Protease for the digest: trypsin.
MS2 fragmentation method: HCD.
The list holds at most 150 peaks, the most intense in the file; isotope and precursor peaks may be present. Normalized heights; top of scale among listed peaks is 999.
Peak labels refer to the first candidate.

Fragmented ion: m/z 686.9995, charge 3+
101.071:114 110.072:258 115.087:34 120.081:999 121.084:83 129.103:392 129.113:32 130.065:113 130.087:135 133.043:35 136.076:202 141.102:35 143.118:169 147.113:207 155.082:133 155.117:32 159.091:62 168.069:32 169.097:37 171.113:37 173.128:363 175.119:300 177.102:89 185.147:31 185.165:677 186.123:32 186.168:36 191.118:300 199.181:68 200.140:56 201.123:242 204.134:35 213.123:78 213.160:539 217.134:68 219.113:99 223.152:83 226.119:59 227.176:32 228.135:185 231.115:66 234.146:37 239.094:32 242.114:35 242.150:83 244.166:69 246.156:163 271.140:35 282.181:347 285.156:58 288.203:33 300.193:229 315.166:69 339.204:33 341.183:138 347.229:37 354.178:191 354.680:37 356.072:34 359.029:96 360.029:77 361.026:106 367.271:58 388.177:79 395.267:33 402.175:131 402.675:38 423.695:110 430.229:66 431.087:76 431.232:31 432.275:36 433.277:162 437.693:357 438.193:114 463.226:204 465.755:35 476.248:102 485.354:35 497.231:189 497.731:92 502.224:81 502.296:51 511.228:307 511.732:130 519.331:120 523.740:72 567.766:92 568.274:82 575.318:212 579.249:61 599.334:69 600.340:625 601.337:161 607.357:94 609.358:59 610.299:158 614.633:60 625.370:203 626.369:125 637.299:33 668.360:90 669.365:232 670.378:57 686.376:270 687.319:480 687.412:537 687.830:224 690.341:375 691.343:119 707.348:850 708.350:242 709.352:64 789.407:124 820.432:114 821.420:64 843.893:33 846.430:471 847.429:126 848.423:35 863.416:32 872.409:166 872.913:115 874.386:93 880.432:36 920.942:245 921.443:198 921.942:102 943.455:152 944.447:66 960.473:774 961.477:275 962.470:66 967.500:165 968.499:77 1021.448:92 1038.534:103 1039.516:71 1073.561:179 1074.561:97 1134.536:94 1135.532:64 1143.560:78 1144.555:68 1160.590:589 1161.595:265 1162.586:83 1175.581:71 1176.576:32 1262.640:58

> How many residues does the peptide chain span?
It contains 20 residues.

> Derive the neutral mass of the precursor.
The calculation (m/z − 1.00728) × 3 returns 2057.977 Da.

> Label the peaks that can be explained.
175.119: y1, 463.226: y5, 610.299: y6, 707.348: y7, 354.178: y7++, 820.432: y8, 967.500: y9, 1038.534: y10, 1262.640: y12, 872.409: y17++, 920.942: y18++, 219.113: b2, 1021.448: b10, 511.228: b10++, 863.416: y17-H2O++, 502.224: b10-H2O++, 191.118: a2, 226.119: internal APG, 242.114: internal PGS, 579.249: internal PGSAQ(deam)H, 110.072: Imm-H, 120.081: Imm-F, 129.113: Imm-R, 121.084: Imm-F M+1, 354.680: y7++ M+1, 511.732: b10++ M+1, 708.350: y7 M+1, 709.352: y7 M+2, 872.913: y17++ M+1, 921.443: y18++ M+1, 921.942: y18++ M+2, 968.499: y9 M+1

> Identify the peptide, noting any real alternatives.
FAPGSAQ(deam)HSHAFLPFSGGSR (near certain)

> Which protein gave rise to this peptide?
Cytochrome P450 4A11 (CYP4A11, Q02928), residues 436 to 455; it is shared, with other genes numbering 1.